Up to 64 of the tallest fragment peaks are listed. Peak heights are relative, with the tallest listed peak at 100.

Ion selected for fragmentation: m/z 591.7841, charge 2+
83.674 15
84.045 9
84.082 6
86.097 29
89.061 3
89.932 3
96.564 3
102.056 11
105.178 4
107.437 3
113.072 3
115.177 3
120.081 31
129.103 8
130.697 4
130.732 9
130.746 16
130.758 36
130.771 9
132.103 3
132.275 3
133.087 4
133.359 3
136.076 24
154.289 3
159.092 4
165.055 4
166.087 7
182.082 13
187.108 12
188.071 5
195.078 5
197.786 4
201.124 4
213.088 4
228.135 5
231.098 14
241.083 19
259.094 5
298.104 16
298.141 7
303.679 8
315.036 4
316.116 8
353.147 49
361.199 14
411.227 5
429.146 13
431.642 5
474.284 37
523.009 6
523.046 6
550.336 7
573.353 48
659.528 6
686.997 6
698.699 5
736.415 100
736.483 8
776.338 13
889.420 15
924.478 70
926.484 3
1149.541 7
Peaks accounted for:
- y2 +RW, 361.199
- y3 +L, 474.284
- y4 +V, 573.353
- y5 +Y, 736.415
- y7 +GM, 924.478
- b2 +EE, 259.094
- b3 +G, 316.116
- b2-H2O, 241.083
- b3-H2O, 298.104
- b4-H2O, 429.146
- a1, 102.056
- a2, 231.098
- E-H2O immonium, 84.045
- L/I immonium, 86.097
- Y immonium, 136.076
- W immonium, 159.092
Potential peptides:
  EEGMYVLRW | 99%
Modifications: none
Chemical formula: C54H79N13O15S
Share of listed intensity explained: 52%
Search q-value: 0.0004
Protein match: Tyrosine-protein kinase JAK1 (JAK1, P23458)
Residues: 459-467
Measured neutral mass: 1181.554 Da

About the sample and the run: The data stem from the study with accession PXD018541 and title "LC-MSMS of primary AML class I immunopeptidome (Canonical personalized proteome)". Sample source (organism): Homo sapiens. The sample: material: xenograft tumor from NSG mouse; clinical group: acute myeloid leukemia; extract: MHC class I peptides. No digest: the peptides were measured without adding a protease. Mass spectrometer: Q Exactive HF.